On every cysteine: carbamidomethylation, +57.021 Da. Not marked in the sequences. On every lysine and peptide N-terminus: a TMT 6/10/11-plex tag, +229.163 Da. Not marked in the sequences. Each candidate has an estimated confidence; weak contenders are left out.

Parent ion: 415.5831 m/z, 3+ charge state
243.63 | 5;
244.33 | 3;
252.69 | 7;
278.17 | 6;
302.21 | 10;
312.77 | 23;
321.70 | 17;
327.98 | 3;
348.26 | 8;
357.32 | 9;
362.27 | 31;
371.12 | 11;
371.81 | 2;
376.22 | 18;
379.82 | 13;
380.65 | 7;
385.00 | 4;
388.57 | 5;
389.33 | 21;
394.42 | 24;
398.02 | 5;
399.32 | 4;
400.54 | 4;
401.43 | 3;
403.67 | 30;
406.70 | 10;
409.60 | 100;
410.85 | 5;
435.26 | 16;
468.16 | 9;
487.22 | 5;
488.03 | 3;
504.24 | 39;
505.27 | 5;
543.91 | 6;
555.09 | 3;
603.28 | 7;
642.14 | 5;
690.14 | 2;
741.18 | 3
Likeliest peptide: THSSVQK
Probability correct: 98%
Elemental formula: C48[13C]8H95N13[15N]2O16
Error: -1.3 ppm
Bond coverage: 5 of 6
Order taken from the database: T1-H2
Labelled peaks:
y3^2+ 302.21
b4-H2O^2+ 312.77
b4^2+ 321.70
b5-H2O^2+ 362.27
b5^2+ 371.12
y1 376.22
y5^2+ 389.33
p-H2O^3+ 409.60
b6^2+ 435.26
b2 468.16
y2-NH3 487.22
y2 504.24
y2 iso1 505.27
b3 555.09
y3 603.28
b4 642.14
b5 741.18

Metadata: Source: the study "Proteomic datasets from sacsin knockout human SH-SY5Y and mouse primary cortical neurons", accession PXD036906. Derived from Mus musculus. Proteolysis: trypsin. The experiment used CID for fragmentation. Low-resolution MS/MS; allow 0.5 m/z on fragment masses.